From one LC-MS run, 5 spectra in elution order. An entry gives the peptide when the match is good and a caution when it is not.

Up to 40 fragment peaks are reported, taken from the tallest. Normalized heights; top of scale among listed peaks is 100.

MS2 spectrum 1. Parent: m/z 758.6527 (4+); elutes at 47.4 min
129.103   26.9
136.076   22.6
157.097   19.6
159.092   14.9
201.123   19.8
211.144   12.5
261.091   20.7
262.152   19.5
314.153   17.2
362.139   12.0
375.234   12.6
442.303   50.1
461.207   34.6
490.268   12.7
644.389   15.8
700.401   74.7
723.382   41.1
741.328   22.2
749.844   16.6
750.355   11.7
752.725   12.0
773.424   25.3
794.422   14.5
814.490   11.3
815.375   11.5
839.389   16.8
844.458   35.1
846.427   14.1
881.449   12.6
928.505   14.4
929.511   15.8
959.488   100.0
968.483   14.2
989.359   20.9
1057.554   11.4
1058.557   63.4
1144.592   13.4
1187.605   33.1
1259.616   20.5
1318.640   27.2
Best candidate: EELIPEYLNFIRGVVDSEDLPLN(deam)ISR, fairly confident
Species: Homo sapiens
Assignments: imm(Y) = 136.076; y2 = 262.152; y3 = 375.234; y4 = 490.268; y6 = 700.401; y8 = 928.505; y8 13C = 929.511; y9 = 1057.554; y10 = 1144.592; y11 = 1259.616

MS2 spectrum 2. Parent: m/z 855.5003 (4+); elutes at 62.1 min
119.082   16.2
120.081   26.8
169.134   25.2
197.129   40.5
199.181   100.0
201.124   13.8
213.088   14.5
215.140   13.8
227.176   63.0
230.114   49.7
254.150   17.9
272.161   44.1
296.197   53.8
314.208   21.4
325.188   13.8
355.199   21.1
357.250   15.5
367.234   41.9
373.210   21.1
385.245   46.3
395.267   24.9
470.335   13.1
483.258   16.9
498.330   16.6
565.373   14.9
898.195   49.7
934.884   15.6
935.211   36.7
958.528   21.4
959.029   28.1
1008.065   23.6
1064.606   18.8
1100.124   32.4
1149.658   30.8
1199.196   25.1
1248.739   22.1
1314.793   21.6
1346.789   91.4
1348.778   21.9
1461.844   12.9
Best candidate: ILSAITQPVVVVAIVGLYRTGKSYLM(ox)NKLAGK, fairly confident
Assignments: PV-CO internal = 169.134; PV internal = 197.129; a2 = 199.181; LS internal = 201.124; IT internal = 215.140; b2 = 227.176; TQ internal = 230.114; LSA-H2O internal = 254.150; LSA internal = 272.161; b3-H2O = 296.197; b3 = 314.208; QPV internal = 325.188; a4 = 357.250; b4-H2O = 367.234; SAIT internal = 373.210; b4 = 385.245; PVVV internal = 395.267; a5 = 470.335; b5 = 498.330; PVVVVA internal = 565.373; y25^3 = 898.195; y17^2 = 958.528; y17^2 13C = 959.029; y18^2 = 1008.065; y19^2 = 1064.606; y20^2 = 1100.124; y21^2 = 1149.658; y22^2 = 1199.196; y25-CH4SO^2 = 1314.793; y25^2 = 1346.789

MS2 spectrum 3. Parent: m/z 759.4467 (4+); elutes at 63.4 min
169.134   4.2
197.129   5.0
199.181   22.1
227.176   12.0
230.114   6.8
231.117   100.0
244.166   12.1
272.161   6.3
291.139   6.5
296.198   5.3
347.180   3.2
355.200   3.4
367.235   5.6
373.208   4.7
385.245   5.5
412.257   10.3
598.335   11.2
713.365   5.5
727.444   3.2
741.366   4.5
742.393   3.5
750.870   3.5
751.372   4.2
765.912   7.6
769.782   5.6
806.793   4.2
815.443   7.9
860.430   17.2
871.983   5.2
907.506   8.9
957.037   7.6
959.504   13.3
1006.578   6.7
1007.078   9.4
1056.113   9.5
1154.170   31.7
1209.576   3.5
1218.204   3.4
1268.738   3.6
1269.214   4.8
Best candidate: ILSAITQPVVVVAIVGLYRTGKSYLMNK via the M+1 peak, fairly confident
Assignments: a2 = 199.181; b2 = 227.176; LSA internal = 272.161; b3-H2O = 296.198; b4-H2O = 367.235; SAIT internal = 373.208; b4 = 385.245; b7 = 727.444; y13^2 = 765.912; y21^3 = 769.782; y14^2 = 815.443; y15^2 = 871.983; y16^2 = 907.506; y17^2 = 957.037; y18^2 = 1006.578; y18^2 13C = 1007.078; y19^2 = 1056.113; y21^2 = 1154.170; y22^2 = 1218.204; y23^2 = 1268.738

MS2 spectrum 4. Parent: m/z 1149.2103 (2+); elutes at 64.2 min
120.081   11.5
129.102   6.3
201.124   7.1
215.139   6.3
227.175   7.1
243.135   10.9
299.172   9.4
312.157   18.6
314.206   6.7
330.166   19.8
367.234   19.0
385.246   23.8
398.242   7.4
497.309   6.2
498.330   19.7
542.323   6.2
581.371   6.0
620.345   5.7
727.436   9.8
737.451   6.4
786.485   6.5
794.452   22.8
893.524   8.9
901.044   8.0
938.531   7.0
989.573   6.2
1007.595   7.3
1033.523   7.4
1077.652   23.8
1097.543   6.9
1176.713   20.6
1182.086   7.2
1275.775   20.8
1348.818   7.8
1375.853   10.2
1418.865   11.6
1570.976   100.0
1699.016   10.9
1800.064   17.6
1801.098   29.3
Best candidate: ILSAITQPVVVVAIVGLYRTGK, confident
Assignments: y1-H2O = 129.102; LS internal = 201.124; IT internal = 215.139; b2 = 227.175; b3 = 314.206; b4-H2O = 367.234; b4 = 385.246; b5 = 498.330; b6-H2O = 581.371; b7 = 727.436; y14^2 = 737.451; y7 = 794.452; y8 = 893.524; y9-NH3 = 989.573; y10 = 1077.652; y11 = 1176.713; y12 = 1275.775; y15 = 1570.976; y16 = 1699.016; y17 = 1800.064

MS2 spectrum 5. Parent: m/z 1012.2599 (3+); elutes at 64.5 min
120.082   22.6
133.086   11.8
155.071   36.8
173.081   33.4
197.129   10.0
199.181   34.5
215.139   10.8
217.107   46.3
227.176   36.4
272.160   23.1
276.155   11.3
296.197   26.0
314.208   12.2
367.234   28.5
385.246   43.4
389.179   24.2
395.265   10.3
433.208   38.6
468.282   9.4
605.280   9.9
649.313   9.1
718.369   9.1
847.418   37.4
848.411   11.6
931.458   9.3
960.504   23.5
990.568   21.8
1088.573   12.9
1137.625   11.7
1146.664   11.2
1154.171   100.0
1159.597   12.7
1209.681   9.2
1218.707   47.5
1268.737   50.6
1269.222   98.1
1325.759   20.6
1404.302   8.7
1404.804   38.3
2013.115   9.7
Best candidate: ILSAITQ(deam)PVVVVAIVGLYRTGKSYLMNK, tentative; or ILSAITQPVVVVAIVGLYRTGKSYLMNK via the M+1 peak, doubtful
The 1 Da shift has two readings: isotope or deamidation.
Assignments, assuming the first: PV internal = 197.129; a2 = 199.181; IT internal = 215.139; b2 = 227.176; LSA internal = 272.160; b3-H2O = 296.197; b3 = 314.208; b4-H2O = 367.234; b4 = 385.246; PVVV internal = 395.265; y21^2 = 1154.171; y22-H2O^2 = 1209.681; y23^2 = 1269.222; y24^2 = 1325.759; y26^2 = 1404.804

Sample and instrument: Taxon: Homo sapiens. Tandem mass spectra were obtained by HCD.